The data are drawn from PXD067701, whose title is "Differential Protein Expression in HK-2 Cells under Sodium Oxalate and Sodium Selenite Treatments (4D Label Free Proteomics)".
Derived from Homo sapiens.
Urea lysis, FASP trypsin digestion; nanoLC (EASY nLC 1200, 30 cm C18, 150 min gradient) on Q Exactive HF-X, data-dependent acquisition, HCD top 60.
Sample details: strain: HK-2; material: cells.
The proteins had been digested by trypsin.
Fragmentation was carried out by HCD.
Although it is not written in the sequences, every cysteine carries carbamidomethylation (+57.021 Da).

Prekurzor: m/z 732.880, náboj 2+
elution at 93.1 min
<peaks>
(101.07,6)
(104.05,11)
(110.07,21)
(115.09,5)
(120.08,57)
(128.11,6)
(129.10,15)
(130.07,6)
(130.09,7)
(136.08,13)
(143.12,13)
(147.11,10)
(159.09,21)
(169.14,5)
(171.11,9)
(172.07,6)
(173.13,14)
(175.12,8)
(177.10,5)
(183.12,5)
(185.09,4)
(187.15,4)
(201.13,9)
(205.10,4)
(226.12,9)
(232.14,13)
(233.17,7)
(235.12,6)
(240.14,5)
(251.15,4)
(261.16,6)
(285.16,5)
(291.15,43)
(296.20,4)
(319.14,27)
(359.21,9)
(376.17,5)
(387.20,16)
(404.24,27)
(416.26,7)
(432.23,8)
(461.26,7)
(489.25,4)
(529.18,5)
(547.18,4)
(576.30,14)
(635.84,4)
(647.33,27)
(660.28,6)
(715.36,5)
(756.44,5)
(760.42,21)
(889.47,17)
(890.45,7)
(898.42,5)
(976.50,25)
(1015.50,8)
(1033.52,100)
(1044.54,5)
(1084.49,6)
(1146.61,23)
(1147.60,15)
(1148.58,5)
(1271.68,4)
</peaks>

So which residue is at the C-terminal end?
Arginine (R).

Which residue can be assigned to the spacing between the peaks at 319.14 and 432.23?
A difference of 113.09 is observed; it matches leucine or isoleucine (L/I), residue mass 113.08.

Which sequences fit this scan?
GGGFLGSELACALGR, high

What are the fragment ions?
120.08 [F immonium], 143.12 [internal-LG-28], 171.11 [internal-LG], 172.07 [b3], 175.12 [y1], 177.10 [internal-GF-28], 205.10 [internal-GF], 232.14 [y2], 233.17 [internal-FL-28], 261.16 [internal-FL], 291.15 [a4], 319.14 [b4], 404.24 [a5], 416.26 [y4], 432.23 [b5], 461.26 [a6], 489.25 [b6], 576.30 [y5], 647.33 [y6], 760.42 [y7], 889.47 [y8], 976.50 [y9], 1015.50 [y10-18], 1033.52 [y10], 1146.61 [y11]

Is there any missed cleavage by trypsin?
Missed cleavages: none.